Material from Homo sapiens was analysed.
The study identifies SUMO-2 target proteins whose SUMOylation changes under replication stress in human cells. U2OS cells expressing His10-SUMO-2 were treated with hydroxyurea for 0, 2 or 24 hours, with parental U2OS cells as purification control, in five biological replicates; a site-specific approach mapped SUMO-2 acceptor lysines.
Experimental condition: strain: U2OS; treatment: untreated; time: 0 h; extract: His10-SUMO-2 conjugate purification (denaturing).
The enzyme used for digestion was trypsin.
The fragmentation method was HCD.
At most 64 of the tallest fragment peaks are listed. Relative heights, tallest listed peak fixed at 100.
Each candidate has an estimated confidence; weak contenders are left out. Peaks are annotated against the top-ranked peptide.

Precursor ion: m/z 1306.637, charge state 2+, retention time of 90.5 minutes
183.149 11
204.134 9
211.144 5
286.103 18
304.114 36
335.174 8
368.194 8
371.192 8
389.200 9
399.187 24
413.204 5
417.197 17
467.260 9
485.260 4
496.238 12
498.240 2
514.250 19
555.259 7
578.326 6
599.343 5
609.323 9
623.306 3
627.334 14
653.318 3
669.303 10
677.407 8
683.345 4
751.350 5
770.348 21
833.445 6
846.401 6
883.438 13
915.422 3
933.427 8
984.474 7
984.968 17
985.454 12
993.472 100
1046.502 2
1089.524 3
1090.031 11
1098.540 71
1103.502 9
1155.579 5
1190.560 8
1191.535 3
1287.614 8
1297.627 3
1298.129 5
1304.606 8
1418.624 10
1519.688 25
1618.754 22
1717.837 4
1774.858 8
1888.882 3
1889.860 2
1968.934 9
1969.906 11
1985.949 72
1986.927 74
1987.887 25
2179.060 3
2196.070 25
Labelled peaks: y2+ 204.134, y3+ 335.174, y4+ 498.240, y5+ 555.259, y6+ 669.303, y7+ 770.348, y8+ 883.438, y9+ 1046.502, y11+ 1190.560, y12+ 1304.606, y13+ 1418.624, y14+ 1519.688, y15+ 1618.754, y16+ 1717.837, y17+ 1774.858, y18+ 1888.882, y19+ 1985.949, y19++ 993.472, y21+ 2196.070, y21++ 1098.540, b3+ 304.114, b4+ 417.197, b5+ 514.250, b6+ 627.334, y14-H2O++ 751.350, y19-NH3+ 1968.934, y19-H2O++ 984.474, y19-NH3++ 984.968, y21-NH3+ 2179.060, y21-H2O++ 1089.524, y21-NH3++ 1090.031, b3-H2O+ 286.103, b4-H2O+ 399.187, b5-H2O+ 496.238, b6-H2O+ 609.323, a4+ 389.200, a6+ 599.343, parent-H2O++ 1297.627, parent-NH3++ 1298.129, int IP-CO 183.149, int IP 211.144, int PNGV 368.194, int PNGVV 467.260, int PIPNGV 578.326
Sequence: SDTIPIPNGVVTNNSGYITNGYMGK
Chance of being right: 99%
Molecular formula: C113H178N30O39S
Matched intensity: 77%
Bond coverage: 20 of 24
Protein match: FMR1-interacting protein NUFIP2 (NUFIP2, Q7Z417)